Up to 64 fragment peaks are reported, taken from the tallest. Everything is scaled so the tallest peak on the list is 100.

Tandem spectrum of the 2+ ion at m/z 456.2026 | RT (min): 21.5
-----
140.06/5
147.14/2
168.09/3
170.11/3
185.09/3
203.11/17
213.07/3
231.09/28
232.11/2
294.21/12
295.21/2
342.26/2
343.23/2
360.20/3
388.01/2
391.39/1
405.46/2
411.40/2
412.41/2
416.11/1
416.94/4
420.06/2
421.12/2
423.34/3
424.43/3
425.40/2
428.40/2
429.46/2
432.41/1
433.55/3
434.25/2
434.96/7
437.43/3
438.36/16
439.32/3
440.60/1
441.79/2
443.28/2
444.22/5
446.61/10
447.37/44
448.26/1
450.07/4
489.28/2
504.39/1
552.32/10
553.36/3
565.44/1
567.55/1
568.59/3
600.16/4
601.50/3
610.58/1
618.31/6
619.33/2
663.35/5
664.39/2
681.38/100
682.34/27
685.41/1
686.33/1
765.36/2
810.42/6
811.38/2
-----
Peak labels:
681.38 y5
447.37 parent-H2O 2+
231.09 b2
682.34 y5 iso1
203.11 a2
294.21 y2
552.32 y4
618.31 b5
810.42 y6
663.35 y5-H2O
423.34 y3
213.07 b2-H2O
360.20 b3
553.36 y4 iso1
811.38 y6 iso1
765.36 b6
342.26 b3-H2O
489.28 b4
619.33 b5 iso1
Top hit: TEEEEFK, very strong
Mods: none | Calculated mass: 910.3920 Da | Precursor mass error: -1.5 ppm | Share of listed intensity explained: 69% | Observed mass: 910.391 Da | Residues the ladder does not order: none

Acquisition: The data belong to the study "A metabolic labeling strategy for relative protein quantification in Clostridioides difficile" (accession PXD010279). Origin (species): Clostridioides difficile 630. Experimental condition: strain: 630Δerm; material: cells; extract: cytosolic protein fraction; medium: brain heart infusion (BHI) complex medium; time: early stationary phase; internal standard: 15N-labelled cells grown on 15N-CDCM. Enzymatic digestion was performed using trypsin. Acquisition details: instrument LTQ Orbitrap Velos, fragmentation CID. Fragments were measured at unit resolution, so match them within 0.5 m/z.